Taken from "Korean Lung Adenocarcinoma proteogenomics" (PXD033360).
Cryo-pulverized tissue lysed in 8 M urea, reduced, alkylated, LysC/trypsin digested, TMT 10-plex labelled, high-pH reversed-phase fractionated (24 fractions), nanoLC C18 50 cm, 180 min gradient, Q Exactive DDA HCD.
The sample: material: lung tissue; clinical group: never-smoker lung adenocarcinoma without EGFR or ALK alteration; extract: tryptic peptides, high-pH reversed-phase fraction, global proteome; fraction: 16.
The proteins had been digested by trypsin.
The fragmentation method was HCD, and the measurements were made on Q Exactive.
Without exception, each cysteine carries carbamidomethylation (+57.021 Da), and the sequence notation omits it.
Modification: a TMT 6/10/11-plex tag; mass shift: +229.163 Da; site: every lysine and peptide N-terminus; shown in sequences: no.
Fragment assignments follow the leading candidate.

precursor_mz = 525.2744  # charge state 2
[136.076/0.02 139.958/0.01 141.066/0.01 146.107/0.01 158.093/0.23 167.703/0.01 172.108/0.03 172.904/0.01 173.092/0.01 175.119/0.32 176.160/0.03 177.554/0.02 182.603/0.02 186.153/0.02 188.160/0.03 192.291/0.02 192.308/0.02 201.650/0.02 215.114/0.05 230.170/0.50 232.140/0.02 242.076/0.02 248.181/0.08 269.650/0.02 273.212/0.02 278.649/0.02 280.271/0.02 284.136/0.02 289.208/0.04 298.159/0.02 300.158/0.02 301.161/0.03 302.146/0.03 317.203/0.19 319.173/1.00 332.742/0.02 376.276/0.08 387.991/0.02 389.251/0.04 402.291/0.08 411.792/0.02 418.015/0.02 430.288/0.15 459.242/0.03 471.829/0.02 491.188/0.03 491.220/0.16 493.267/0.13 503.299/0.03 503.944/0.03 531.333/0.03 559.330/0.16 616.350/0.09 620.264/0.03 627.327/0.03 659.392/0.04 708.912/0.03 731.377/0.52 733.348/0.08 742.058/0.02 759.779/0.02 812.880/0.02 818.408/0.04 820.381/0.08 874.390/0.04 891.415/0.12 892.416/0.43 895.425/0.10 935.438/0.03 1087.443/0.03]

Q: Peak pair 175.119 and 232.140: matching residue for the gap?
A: Measured gap 57.021 versus residue mass 57.021: a match to glycine (G).

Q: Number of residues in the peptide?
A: 8 residues in total.

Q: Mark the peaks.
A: 175.12 [y1 +R], 232.14 [y2 +G], 319.17 [y3 +S], 491.22 [y5 +GD], 620.26 [y6 +E], 733.35 [y7 +L], 317.20 [b1 +S], 430.29 [b2 +L], 559.33 [b3 +E], 616.35 [b4 +G], 731.38 [b5 +D], 818.41 [b6 +S], 158.09 [y1-NH3], 215.11 [y2-NH3], 301.16 [y3-H2O], 302.15 [y3-NH3], 289.21 [a1], 402.29 [a2], 531.33 [a3], 300.16 [int LEG], 230.17 [cleaved tag]

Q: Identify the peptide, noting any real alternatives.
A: SLEGDSGR
ID confidence: 0.99
Not ruled out: none in contention